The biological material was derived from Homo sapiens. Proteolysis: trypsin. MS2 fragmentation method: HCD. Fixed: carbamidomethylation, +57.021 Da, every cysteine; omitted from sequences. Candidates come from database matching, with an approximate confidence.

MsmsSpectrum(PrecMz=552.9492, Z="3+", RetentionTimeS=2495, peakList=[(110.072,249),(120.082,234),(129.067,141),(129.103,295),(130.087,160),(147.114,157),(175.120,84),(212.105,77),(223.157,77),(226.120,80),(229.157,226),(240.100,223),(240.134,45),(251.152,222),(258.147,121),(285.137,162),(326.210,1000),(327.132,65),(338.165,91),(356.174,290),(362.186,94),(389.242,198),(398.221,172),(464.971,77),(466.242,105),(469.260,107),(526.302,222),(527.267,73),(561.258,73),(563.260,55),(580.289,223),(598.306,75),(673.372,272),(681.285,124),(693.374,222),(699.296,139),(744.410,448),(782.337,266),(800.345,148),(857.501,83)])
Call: [Gln->pyro-Glu]-QQSDKETLAFHLEK (0.99)
Modifications: cyclisation to pyroglutamate on the N-terminus | Calculated mass: 1655.8155 Da | Precursor mass error: +6.2 ppm | Explained intensity: 64% | Protein's organism: Homo sapiens | Observed mass: 1655.826 Da
Interpreted peaks: 147.114 -> y1, 389.242 -> y3, 526.302 -> y4, 673.372 -> y5, 744.410 -> y6, 857.501 -> y7, 240.100 -> b2, 327.132 -> b3, 699.296 -> b6, 800.345 -> b7, 129.103 -> y1-H2O, 130.087 -> y1-NH3, 258.147 -> y2-H2O, 681.285 -> b6-H2O, 782.337 -> b7-H2O, 212.105 -> a2, 223.157 -> internal-HL-CO, 251.152 -> internal-HL, 285.137 -> internal-FH, 356.174 -> internal-AFH, 398.221 -> internal-FHL, 469.260 -> internal-LAFH, 527.267 -> internal-FHLE, 110.072 -> imm. H, 120.082 -> imm. F